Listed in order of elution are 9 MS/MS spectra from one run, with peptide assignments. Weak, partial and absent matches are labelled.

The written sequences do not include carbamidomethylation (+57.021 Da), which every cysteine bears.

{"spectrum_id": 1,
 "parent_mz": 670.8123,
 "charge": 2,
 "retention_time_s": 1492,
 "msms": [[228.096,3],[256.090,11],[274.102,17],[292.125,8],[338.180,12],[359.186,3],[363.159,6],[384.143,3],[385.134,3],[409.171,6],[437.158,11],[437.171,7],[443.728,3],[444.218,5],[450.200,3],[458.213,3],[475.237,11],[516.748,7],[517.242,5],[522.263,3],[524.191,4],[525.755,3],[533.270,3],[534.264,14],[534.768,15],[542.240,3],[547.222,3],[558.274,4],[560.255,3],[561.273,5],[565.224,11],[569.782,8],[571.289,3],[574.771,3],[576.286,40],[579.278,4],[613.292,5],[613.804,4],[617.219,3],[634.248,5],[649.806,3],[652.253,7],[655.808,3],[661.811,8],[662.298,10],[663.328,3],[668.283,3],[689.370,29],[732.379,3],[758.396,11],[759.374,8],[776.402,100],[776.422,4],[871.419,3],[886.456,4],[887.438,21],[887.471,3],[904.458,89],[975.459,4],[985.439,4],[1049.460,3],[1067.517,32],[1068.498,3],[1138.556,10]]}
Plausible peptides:
#1 DSAYQSITHYR (99%)
Mods: none; Calculated mass: 1339.6157 Da; Precursor neutral mass: 1339.610 Da
Explained peaks:
256.090 → b3-H2O+
274.102 → b3+
292.125 → int YQ
338.180 → y2+
443.728 → y7-H2O++
444.218 → y7-NH3++
458.213 → y3-NH3+
475.237 → y3+
525.755 → y8-NH3++
534.264 → y8++
534.768 → y8++ isotope
558.274 → y4-H2O+
561.273 → y9-NH3++
565.224 → b5+
569.782 → y9++
576.286 → y4+
613.292 → y10++
634.248 → b6-H2O+
652.253 → b6+
661.811 → precursor-H2O++
662.298 → precursor-NH3++
689.370 → y5+
758.396 → y6-H2O+
759.374 → y6-NH3+
776.402 → y6+
886.456 → y7-H2O+
887.438 → y7-NH3+
904.458 → y7+
985.439 → b9-H2O+
1067.517 → y8+
1138.556 → y9+

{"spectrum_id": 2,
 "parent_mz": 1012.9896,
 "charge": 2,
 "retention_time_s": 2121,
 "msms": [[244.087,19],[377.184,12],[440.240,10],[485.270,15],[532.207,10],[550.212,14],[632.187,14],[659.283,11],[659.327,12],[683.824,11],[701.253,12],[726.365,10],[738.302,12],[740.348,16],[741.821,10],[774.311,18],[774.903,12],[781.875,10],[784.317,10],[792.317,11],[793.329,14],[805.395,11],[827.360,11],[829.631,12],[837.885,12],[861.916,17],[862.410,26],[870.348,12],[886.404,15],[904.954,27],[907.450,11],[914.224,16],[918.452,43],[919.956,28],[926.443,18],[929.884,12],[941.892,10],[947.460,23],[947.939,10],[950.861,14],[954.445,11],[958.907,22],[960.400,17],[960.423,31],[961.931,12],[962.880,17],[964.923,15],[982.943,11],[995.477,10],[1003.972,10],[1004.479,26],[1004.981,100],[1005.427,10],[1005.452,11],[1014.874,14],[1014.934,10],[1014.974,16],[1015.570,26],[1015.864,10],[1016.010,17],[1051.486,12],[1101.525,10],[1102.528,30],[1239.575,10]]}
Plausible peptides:
#1 KINESTQNWHQLENIGN (65%)
Precursor neutral mass: 2023.965 Da
Explained peaks:
485.270 → b4+
659.327 → y6+
683.824 → b11++
861.916 → b14++
918.452 → b15++
1004.479 → precursor-NH3++
1101.525 → b9+

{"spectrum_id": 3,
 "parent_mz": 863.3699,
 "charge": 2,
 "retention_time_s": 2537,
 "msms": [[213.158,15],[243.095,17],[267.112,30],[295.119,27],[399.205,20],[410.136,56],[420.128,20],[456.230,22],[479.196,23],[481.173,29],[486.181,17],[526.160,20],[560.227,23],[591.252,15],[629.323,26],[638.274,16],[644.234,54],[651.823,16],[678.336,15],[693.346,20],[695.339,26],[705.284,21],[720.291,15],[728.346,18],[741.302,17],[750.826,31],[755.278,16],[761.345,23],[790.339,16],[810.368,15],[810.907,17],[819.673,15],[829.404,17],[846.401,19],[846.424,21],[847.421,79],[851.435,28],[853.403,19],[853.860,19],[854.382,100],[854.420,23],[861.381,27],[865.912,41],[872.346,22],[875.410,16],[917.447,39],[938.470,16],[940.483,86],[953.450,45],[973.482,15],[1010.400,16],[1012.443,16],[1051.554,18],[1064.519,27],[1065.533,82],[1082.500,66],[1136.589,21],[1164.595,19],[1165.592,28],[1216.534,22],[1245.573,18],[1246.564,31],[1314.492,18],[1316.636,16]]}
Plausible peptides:
#1 YMDAYEVSNTEFEK (65%)
Precursor neutral mass: 1724.725 Da
Explained peaks:
267.112 → a2+
410.136 → b3+
481.173 → b4+
644.234 → b5+
755.278 → b6-H2O+
854.382 → y7+
872.346 → b7+
953.450 → y8+
1082.500 → y9+
1245.573 → y10+

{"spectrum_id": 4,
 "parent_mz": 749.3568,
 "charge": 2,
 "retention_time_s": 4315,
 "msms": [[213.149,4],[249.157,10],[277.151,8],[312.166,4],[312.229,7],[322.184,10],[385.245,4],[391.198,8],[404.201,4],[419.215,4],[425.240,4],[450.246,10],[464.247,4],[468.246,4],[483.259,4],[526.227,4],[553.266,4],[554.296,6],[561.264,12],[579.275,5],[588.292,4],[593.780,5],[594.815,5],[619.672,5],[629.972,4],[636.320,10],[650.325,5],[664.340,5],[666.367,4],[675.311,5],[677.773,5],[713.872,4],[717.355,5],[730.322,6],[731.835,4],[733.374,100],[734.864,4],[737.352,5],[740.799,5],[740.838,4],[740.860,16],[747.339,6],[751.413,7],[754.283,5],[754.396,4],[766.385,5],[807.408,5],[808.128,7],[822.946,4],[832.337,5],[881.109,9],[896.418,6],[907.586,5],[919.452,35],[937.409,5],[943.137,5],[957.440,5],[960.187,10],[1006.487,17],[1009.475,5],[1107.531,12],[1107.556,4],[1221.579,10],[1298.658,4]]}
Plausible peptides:
#1 LYNTSWPWQFR (99%)
Mods: none; Calculated mass: 1496.7201 Da; Precursor neutral mass: 1496.699 Da
Explained peaks:
249.157 → a2+
277.151 → b2+
322.184 → y2+
391.198 → b3+
450.246 → y3+
561.264 → b5-H2O+
579.275 → b5+
636.320 → y4+
733.374 → y5+
740.860 → precursor-NH3++
747.339 → b6-H2O+
919.452 → y6+
1006.487 → y7+
1107.531 → y8+
1221.579 → y9+

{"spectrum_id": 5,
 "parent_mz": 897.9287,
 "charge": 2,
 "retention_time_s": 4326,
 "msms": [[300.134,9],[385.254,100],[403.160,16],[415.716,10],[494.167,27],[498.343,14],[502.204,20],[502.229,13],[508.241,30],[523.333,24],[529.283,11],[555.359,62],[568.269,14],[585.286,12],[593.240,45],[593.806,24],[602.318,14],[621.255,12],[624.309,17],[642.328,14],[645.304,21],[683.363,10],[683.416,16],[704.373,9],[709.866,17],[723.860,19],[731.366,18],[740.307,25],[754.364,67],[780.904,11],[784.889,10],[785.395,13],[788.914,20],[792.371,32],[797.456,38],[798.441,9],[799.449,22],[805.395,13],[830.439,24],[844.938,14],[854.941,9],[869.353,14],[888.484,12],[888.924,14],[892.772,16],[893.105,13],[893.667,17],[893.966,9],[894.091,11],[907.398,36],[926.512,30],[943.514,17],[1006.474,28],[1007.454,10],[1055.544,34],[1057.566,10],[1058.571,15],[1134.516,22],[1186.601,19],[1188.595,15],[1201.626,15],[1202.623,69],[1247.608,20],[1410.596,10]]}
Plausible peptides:
#1 DAFCVFEQ[+0.9840]NQGLPLR (55%)
#2 DAFCVFEQN[+0.9840]QGLPLR (40%)
Precursor neutral mass: 1793.843 Da
Explained peaks, assuming the first:
385.254 → y3+
494.167 → b4+
498.343 → y4+
555.359 → y5+
593.240 → b5+
642.328 → y11-H2O++
683.416 → y6+
731.366 → y12++
740.307 → b6+
797.456 → y7+
869.353 → b7+
888.924 → precursor-H2O++
926.512 → y8+
1055.544 → y9+
1202.623 → y10+
1410.596 → b12+

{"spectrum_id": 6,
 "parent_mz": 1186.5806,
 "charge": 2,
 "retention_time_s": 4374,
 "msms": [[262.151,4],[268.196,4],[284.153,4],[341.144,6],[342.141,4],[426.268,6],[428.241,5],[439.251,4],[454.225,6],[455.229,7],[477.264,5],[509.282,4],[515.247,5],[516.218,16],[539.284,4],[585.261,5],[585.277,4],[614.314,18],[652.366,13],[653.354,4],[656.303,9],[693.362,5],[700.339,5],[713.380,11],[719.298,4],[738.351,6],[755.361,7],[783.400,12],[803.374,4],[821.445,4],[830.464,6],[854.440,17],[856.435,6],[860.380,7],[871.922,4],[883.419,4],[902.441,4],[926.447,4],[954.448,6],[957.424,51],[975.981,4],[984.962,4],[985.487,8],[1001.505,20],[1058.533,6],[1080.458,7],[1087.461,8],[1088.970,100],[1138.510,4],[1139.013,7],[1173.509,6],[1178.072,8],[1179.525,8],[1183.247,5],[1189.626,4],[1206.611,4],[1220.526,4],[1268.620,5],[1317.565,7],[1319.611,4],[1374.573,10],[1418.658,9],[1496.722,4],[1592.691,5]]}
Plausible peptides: no confident match
Precursor neutral mass: 2371.147 Da

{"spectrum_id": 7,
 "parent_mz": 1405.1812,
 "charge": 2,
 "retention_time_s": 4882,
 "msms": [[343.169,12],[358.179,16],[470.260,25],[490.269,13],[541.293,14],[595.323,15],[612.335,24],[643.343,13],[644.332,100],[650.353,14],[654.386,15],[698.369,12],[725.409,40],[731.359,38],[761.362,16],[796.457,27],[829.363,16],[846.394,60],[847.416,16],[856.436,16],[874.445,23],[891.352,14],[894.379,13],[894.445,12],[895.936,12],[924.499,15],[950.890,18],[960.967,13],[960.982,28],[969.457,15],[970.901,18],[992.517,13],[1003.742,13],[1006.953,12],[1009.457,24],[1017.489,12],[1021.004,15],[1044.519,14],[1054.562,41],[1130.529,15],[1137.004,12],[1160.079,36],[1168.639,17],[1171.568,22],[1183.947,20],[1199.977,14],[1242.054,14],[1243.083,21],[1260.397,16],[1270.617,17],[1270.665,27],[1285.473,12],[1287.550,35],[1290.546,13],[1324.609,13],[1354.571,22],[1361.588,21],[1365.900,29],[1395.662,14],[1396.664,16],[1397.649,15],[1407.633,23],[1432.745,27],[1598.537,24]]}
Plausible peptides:
#1 VEQIAAIAQELNELDYYDSPSVN[+0.9840]AR (60%)
Precursor neutral mass: 2808.348 Da
Explained peaks:
343.169 → y3-H2O+
470.260 → b4+
541.293 → b5+
612.335 → b6+
644.332 → y6+
725.409 → b7+
731.359 → y7+
796.457 → b8+
829.363 → y8-NH3+
846.394 → y8+
924.499 → b9+
1009.457 → y9+
1287.550 → y11+
1396.664 → precursor-NH3++

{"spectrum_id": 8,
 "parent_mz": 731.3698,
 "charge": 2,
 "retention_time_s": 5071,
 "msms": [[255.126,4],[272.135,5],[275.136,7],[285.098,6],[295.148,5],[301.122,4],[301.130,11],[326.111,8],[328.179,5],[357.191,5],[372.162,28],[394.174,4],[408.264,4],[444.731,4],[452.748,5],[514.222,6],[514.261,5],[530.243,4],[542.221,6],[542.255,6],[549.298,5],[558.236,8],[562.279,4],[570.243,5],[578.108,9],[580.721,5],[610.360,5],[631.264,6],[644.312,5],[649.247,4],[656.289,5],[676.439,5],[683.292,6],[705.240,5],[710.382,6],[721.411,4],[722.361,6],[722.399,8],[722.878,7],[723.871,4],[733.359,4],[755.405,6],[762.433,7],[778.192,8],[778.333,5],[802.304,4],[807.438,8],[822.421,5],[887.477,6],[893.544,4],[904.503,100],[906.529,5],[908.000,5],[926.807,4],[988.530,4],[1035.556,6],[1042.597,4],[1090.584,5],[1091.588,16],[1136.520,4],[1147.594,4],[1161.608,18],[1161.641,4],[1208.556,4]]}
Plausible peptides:
#1 NWAWPPIFFGAR (65%)
Precursor neutral mass: 1460.725 Da
Explained peaks:
301.130 → b2+
372.162 → b3+
452.748 → y8++
530.243 → a4+
558.236 → b4+
710.382 → y6+
722.361 → precursor-H2O++
807.438 → y7+
887.477 → y8-NH3+
904.503 → y8+
1090.584 → y9+
1161.608 → y10+

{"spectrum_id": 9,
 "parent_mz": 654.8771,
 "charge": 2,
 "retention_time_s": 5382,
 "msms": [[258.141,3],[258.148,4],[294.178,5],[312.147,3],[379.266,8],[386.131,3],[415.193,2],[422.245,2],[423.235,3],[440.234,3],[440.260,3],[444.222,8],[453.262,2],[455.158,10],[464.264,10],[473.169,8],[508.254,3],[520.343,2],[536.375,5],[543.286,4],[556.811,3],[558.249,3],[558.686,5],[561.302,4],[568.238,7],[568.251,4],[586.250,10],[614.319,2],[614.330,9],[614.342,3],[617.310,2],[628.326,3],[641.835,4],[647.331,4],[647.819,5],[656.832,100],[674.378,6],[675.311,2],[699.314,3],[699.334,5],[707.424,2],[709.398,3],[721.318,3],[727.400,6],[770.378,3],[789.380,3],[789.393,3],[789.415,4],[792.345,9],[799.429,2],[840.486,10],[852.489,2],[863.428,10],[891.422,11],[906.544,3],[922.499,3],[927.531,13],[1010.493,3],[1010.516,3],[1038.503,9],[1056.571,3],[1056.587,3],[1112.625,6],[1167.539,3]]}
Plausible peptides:
#1 [+26.0157]-LGPLLDILADSR (40%)
Precursor neutral mass: 1307.740 Da
Explained peaks:
294.178 → b3+
520.343 → b5+
543.286 → y5-H2O+
556.811 → y10++
561.302 → y5+
674.378 → y6+
789.415 → y7+
1112.625 → y10+

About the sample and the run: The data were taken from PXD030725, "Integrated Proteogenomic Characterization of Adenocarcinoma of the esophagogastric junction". Species of origin: Homo sapiens. Sample details: material: esophagogastric junction tissue. The proteins had been digested by trypsin. Measurements were performed with autoflex as the instrument.